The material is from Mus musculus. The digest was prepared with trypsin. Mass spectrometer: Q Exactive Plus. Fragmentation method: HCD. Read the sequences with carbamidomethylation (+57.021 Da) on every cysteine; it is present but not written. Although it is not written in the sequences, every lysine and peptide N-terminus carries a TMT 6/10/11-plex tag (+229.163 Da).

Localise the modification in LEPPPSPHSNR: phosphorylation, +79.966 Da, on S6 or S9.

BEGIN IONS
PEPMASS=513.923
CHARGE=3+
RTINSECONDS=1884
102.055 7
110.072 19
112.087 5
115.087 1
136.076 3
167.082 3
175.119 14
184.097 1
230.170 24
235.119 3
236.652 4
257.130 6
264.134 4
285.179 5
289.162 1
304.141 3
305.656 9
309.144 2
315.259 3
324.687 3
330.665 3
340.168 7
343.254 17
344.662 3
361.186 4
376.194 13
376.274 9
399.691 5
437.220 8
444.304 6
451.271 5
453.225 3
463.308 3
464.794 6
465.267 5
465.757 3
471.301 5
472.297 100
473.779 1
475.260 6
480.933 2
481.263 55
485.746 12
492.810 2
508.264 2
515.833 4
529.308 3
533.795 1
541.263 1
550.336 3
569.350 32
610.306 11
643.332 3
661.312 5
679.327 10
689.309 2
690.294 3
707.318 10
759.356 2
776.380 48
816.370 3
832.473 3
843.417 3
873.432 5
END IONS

What is seen for y5(2+) at 305.656, y3 at 376.194 and y5 at 610.306 fits S6 and does not fit S9. So it is S6: LEPPPS[+79.9663]PHSNR.

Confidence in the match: secure, 99%
Interpreted peaks:
175.119  y1
289.162  y2
376.194  y3
257.130  y4(2+)
610.306  y5
305.656  y5(2+)
343.254  b1
472.297  b2
569.350  b3
679.327  y6-98
340.168  y6-98(2+)
776.380  y7-98
873.432  y8-98
437.220  y8-98(2+)
485.746  y9-98(2+)
832.473  b6-98
533.795  b8-98(2+)
315.259  a1
444.304  a2
481.263  precursor-98(3+)
235.119  internal-PH
102.055  imm(E)
110.072  imm(H)
112.087  imm(R-17)
230.170  tag ion